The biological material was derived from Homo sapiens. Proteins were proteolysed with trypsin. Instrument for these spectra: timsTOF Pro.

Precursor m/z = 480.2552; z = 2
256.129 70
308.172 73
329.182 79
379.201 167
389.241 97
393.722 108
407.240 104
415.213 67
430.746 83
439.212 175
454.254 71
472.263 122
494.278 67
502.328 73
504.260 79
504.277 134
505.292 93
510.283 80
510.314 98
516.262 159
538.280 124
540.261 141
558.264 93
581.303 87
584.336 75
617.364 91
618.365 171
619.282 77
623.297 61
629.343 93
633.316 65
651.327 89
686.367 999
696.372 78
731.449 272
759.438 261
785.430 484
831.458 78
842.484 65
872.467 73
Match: SSVGLHMTK
Confidence: very high, 99%
Lower-ranked matches: n/a
PTMs: none | Calculated monoisotopic mass: 958.4906 Da | Error: +5.5 ppm | Intensity explained: 45% | Neutral mass: 958.496 Da | Stretches of unproven order: M7-K9
Annotation:
256.129 70 b3-18
308.172 73 int(GLH)
329.182 79 none
379.201 167 y3
389.241 97 none
393.722 108 none
407.240 104 int(VGLH)
415.213 67 none
430.746 83 none
439.212 175 int(GLHM)
454.254 71 none
472.263 122 none
494.278 67 none
502.328 73 none
504.260 79 none
504.277 134 none
505.292 93 none
510.283 80 none
510.314 98 none
516.262 159 y4
538.280 124 none
540.261 141 none
558.264 93 none
581.303 87 b6
584.336 75 none
617.364 91 none
618.365 171 none
619.282 77 none
623.297 61 none
629.343 93 y5
633.316 65 none
651.327 89 none
686.367 999 y6
696.372 78 none
731.449 272 none
759.438 261 none
785.430 484 y7
831.458 78 none
842.484 65 none
872.467 73 y8